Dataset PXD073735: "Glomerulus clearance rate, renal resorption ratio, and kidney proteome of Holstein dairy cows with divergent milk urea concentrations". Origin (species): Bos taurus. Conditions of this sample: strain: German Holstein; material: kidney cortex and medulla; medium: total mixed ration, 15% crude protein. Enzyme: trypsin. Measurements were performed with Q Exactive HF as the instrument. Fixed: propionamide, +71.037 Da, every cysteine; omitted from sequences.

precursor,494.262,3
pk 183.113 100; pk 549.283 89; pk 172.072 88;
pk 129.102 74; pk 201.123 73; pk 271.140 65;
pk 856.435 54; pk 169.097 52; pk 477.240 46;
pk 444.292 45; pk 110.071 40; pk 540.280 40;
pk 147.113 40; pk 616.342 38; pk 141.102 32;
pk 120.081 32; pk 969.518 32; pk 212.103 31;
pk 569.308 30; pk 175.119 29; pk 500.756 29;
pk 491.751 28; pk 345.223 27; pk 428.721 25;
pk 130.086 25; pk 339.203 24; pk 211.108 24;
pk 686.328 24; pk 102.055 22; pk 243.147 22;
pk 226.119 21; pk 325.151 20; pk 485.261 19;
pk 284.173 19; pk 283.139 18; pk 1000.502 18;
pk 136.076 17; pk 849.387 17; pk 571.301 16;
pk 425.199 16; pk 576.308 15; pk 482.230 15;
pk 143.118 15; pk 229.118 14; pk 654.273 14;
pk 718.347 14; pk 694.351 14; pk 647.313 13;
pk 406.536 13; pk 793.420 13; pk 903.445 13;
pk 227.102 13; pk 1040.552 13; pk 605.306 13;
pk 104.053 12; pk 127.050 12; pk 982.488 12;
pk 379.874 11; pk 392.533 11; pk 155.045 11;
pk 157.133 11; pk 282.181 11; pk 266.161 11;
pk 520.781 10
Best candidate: GNVLPPGTEGDVGIR, probability 0.99
Modified residues: none | Chemical formula: C63H105N19O22 | Monoisotopic mass: 1479.7682 Da | Bonds covered: 9 of 14 | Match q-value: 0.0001 | Precursor neutral mass: 1479.764 Da | Order not fixed by the main ion series: G1-N2, G7-E9, G10-D11, G13-I14
Assignments: 102.06 -> immonium E, 155.05 -> b2-17, 172.07 -> b2, 175.12 -> y1, 243.15 -> a3, 271.14 -> b3, 345.22 -> y3, 444.29 -> y4, 491.75 -> y10-18^2+, 500.76 -> y10^2+, 540.28 -> y11-18^2+, 549.28 -> y11^2+, 616.34 -> y6, 903.45 -> y9, 982.49 -> y10-18, 1000.50 -> y10
Looks chimeric with: EVNPALGIDCLHK [z=3] - 147.11 -> y1, 229.12 -> b2, 284.17 -> y2, 571.30 -> y4, 686.33 -> y5, 856.44 -> y7, 969.52 -> y8, 1040.55 -> y9